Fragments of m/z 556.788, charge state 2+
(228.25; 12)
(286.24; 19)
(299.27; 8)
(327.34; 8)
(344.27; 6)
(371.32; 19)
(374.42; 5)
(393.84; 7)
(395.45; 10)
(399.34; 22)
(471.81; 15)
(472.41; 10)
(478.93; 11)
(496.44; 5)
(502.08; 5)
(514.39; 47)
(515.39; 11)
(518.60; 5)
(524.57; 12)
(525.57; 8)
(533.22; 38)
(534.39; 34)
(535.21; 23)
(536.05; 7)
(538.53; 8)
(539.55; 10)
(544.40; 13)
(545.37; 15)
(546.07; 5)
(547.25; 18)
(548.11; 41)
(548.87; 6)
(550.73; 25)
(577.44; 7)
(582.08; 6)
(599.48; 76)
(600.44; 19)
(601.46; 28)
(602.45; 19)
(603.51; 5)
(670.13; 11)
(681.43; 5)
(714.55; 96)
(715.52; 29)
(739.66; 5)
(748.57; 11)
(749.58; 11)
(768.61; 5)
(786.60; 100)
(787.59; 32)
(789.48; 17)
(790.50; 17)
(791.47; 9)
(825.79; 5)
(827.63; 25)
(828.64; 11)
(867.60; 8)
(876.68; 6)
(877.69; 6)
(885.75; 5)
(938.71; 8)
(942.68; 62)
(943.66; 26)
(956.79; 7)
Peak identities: 374.42 [y3 +QAR], 599.48 [y5 +PQ], 714.55 [y6 +D], 827.63 [y7 +I], 942.68 [y8 +D], 286.24 [b3 +AVD], 399.34 [b4 +I], 514.39 [b5 +D], 867.60 [b8 +PQQ], 938.71 [b9 +A], 228.25 [y2-H2O], 496.44 [b5-H2O], 371.32 [a4], 548.11 [parent-H2O++], 515.39 [b5 M+1], 600.44 [y5 M+1], 715.52 [y6 M+1], 828.64 [y7 M+1], 943.66 [y8 M+1]
Suggested sequence: AVDIDPQQAR, very high
Backbone bonds with an ion: 7 of 9
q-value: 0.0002
Species: Selaginella moellendorffii
Observed mass: 1111.561 Da

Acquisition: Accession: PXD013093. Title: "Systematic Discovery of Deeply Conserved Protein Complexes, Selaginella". In terms of species, the sample is from Selaginella moellendorffii. Recorded for this sample: run type: fraction series; material: green tissue; extract: native protein extract, size exclusion chromatography; fraction: SEC fraction 05. The digesting enzyme was trypsin. Instrument | Orbitrap Fusion Lumos. The fragment scans are low resolution (about ±0.5 m/z).